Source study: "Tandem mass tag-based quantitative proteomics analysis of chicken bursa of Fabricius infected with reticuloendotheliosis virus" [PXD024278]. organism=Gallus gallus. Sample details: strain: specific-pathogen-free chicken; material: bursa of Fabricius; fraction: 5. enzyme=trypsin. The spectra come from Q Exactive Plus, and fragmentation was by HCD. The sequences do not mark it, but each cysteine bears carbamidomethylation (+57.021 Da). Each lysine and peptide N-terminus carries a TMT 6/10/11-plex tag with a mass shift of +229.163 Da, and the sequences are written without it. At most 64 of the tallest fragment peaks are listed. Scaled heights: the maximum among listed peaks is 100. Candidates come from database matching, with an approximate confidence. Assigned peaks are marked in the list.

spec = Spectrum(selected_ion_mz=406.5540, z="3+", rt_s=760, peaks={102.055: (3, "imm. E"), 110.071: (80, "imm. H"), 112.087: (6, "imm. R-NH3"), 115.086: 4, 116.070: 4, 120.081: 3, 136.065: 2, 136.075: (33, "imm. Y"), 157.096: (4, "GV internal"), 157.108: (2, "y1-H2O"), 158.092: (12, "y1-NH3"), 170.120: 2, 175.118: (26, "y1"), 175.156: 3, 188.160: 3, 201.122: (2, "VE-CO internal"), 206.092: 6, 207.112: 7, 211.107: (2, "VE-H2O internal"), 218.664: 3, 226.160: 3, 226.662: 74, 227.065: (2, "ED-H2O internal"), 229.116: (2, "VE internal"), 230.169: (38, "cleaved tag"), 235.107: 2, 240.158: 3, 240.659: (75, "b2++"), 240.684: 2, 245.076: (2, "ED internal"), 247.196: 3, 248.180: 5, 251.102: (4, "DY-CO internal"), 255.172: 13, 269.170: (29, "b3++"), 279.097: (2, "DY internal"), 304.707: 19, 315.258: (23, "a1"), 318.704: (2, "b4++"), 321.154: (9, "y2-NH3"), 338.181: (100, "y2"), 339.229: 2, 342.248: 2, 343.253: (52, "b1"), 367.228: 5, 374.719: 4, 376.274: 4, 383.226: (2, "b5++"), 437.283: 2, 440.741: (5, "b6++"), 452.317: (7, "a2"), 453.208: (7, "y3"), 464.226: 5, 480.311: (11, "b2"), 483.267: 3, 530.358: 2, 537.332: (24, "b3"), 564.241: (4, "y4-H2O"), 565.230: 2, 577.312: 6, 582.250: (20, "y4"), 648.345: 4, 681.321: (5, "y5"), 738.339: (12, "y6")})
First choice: LHGVEDYR - 99%
PTMs: only the fixed ones
Theoretical neutral mass: 1216.6403 Da
Mass error: -0.1 ppm
Intensity explained: 75%
Protein: Glutaredoxin-related protein 5, mitochondrial (GLRX5, Q5ZK23)
Position in protein: 84-91
Organism: Gallus gallus